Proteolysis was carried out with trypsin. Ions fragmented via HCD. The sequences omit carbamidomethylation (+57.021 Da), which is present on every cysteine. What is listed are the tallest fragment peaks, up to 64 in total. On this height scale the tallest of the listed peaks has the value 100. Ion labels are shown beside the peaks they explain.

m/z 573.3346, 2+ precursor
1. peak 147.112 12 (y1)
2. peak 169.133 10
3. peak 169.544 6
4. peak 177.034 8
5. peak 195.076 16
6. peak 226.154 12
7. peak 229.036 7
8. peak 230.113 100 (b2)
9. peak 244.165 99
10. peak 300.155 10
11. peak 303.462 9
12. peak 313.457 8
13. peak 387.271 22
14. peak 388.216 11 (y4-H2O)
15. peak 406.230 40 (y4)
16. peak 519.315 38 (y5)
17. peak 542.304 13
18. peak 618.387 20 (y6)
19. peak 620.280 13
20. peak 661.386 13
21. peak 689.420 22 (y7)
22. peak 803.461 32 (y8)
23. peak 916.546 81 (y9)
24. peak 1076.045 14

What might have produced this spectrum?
{"TQLNAVLGTTK": 0.90}

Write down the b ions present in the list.
b2.